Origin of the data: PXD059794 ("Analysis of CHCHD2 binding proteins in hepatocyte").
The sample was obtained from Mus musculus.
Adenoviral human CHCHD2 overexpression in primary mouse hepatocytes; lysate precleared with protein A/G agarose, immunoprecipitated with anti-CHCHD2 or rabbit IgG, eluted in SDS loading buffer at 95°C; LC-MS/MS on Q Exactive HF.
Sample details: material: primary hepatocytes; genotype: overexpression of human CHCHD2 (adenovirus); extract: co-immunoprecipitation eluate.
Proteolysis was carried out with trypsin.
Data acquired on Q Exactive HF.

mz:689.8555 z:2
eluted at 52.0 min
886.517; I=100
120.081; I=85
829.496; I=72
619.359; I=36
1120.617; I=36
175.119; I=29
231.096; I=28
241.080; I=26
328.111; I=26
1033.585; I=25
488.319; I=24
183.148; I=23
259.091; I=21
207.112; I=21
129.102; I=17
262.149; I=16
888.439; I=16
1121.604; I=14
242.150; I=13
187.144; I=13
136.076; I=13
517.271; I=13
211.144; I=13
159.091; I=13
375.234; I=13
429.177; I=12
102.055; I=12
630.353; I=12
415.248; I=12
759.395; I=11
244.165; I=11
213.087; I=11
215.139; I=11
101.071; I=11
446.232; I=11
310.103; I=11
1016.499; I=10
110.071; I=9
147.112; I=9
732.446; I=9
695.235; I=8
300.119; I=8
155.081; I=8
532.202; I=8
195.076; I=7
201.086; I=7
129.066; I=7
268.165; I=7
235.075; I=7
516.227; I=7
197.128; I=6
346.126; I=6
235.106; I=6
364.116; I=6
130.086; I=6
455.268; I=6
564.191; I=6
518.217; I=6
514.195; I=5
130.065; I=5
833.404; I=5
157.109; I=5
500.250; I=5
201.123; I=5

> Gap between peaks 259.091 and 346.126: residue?
The spacing of 87.035 matches serine (S), whose residue mass is 87.032.

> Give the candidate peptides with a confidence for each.
EESFGPIMIISR, probability 0.99

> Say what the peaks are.
y8 at 886.517, F immonium at 120.081, y7 at 829.496, y5 at 619.359, y10 at 1120.617, y1 at 175.119, a2 at 231.096, b2-H2O at 241.080, b3-H2O at 328.111, y9 at 1033.585, y4 at 488.319, PI-CO internal at 183.148, b2 at 259.091, SF-CO internal at 207.112, y2 at 262.149, PI internal at 211.144, y3 at 375.234, a1 at 102.055, y7²⁺ at 415.248, y6 at 732.446, GP internal at 155.081, b5-H2O at 532.202, GPI internal at 268.165, b3 at 346.126, SF internal at 235.106, PIMI internal at 455.268, y1-H2O at 157.109, IS internal at 201.123